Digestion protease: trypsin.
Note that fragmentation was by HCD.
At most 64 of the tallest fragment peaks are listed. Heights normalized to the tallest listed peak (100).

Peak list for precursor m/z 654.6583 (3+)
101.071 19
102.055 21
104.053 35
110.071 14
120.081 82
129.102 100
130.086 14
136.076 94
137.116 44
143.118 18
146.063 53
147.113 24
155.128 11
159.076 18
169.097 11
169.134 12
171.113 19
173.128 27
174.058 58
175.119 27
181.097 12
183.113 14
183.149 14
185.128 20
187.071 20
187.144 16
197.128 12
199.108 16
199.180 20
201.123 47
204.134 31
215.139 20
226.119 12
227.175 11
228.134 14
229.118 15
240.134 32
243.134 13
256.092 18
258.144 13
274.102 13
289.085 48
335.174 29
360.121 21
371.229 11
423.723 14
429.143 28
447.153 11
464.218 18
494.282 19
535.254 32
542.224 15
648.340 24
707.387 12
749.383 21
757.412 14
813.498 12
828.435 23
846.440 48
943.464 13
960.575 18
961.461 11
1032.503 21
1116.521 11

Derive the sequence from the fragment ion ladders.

The precursor's neutral mass is 1960.953 Da, given m/z 654.6583 and charge 3+.

y series from the C-terminal end, starting value H2O + H+ (19.018):
y1 147.113: +128.095 = K
y2 204.134: +57.021 = G
y3 335.174: +131.040 = M
y4 464.218: +129.044 = E
y5 535.254: +71.036 = A
y6 648.340: +113.086 = L/I
y7 749.383: +101.043 = T
y8 846.440: +97.057 = P
y9 961.461: +115.021 = D
y10 1032.503: +71.042 = A
The gap from the last y ion to the whole peptide (MH+) is 929.46, which corresponds to residues not identified by this step

b series | from N-terminus | start H+ (1.007):
b1 174.058: +173.051 = M with the terminal +42.01
b2 289.085: +115.027 = D
b3 360.121: +71.036 = A
b4 447.153: +87.032 = S
b ion 1116.521: +669.368 = residues not identified by this step

Across the two ladders, b 447.153 to the complement of y 1032.503: 483.31 = residues not identified by this step

Reading, N- to C-terminus: [Acetyl]-MDAS[483.31 Da]ADPTLAEMGK (unresolved stretches are given as masses). Leu and Ile weigh the same, so both are written L.

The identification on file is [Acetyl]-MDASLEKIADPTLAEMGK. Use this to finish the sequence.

483.31 Da is LEKI, whose residues add up to 483.306.
Its calculated mass is 1960.949 Da, and the precursor gives 1960.953.

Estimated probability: 0.99
Peak assignments:
imm. E	102.055
imm. M	104.053
y1-H2O	129.102
y1-NH3	130.086
a1	146.063
y1	147.113
b1	174.058
y2	204.134
int DAS-H2O	256.092
int DAS	274.102
b2	289.085
y3	335.174
b3	360.121
int LEK	371.229
y8²⁺	423.723
b4-H2O	429.143
b4	447.153
y4	464.218
y5	535.254
b5-H2O	542.224
y6	648.340
y7	749.383
y8-H2O	828.435
y8	846.440
y9-H2O	943.464
y9	961.461
y10	1032.503
b10	1116.521